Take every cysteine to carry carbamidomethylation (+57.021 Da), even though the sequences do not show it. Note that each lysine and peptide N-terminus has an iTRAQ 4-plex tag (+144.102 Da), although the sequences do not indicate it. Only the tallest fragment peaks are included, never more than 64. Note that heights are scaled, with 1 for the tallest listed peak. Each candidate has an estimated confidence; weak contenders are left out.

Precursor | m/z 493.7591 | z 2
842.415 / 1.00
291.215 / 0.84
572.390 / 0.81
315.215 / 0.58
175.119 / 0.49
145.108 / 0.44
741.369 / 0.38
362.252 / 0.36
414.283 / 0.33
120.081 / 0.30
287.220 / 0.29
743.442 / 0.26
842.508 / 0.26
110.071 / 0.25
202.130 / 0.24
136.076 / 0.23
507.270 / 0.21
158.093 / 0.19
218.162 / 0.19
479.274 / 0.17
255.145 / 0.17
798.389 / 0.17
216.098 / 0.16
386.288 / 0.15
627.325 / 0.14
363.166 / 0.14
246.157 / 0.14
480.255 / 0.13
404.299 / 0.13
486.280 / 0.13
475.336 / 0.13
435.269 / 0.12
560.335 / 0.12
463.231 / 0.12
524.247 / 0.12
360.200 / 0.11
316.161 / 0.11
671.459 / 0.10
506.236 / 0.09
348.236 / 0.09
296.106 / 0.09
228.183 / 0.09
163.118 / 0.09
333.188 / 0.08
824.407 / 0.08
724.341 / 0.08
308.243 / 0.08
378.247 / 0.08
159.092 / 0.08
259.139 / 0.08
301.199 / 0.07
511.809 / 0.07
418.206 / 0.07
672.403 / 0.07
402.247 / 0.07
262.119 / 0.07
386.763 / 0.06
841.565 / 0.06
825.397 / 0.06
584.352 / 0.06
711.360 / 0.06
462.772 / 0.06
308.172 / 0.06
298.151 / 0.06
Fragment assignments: y1 (175.119) | y3 (333.188) | y4 (480.255) | y5 (627.325) | y6 (741.369) | b1 (246.157) | b2 (360.200) | b3 (507.270) | b5 (711.360) | y1-NH3 (158.093) | y2-NH3 (259.139) | y3-NH3 (316.161) | y4-NH3 (463.231) | y6-NH3 (724.341) | a1 (218.162) | a3 (479.274) | Imm-F (120.081) | intact tag (145.108)
Possible sequences:
* TNFFGTR, probability 0.90
Formula: C42[13C]3H67N12[15N]O12 | Monoisotopic mass: 985.5103 Da | Precursor error: -6.8 ppm | Share of listed intensity explained: 28% | Bond coverage: 6 of 6 | Neutral mass: 985.504 Da | Residues whose order the peaks leave open: none

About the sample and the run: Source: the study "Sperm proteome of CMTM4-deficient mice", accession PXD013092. The sample originates from Mus musculus. Conditions of this sample: material: sperm; itraq mix: Cmtm4 knockout and wild type. Enzyme used for proteolysis: trypsin. Measurements were performed with Q Exactive as the instrument.